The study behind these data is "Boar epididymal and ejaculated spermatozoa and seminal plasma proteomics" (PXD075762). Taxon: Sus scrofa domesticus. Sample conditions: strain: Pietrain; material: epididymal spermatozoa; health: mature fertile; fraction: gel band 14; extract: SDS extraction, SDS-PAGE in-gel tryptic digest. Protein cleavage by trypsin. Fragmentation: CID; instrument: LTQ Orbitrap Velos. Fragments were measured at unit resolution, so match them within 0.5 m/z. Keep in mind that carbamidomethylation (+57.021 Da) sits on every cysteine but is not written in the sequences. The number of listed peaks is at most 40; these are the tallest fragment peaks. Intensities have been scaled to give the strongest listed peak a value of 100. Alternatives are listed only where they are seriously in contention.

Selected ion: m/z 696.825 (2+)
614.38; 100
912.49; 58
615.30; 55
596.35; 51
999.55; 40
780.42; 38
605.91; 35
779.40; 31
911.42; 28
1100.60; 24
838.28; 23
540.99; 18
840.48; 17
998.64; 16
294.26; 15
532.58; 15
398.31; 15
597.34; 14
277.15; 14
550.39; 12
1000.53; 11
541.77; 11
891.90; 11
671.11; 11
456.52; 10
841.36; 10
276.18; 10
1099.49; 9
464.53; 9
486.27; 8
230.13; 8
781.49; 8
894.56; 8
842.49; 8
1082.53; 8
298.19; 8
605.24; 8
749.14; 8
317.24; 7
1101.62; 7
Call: FHLSEPEASTQF [very high, 99%]
Molecular formula: C63H89N15O21; Matched intensity: 46%; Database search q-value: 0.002; Measured neutral mass: 1391.635 Da; Specificity: one end was not made by the enzyme; Order not fixed by the main ion series: F1-L3, S4-E5, P6-E7, Q11-F12
Fragment matches:
* 614.38 = b_5
* 596.35 = b_5-H2O
* 779.40 = y_7
* 911.42 = b_8
* 840.48 = b_7
* 998.64 = b_9
* 294.26 = y_2
* 398.31 = b_3
* 597.34 = b_5-H2O isotope
* 277.15 = y_2-NH3
* 550.39 = b_10^2+
* 456.52 = b_8^2+
* 841.36 = b_7 isotope
* 276.18 = y_2-H2O
* 1099.49 = b_10
* 894.56 = b_8-NH3
* 1082.53 = b_10-NH3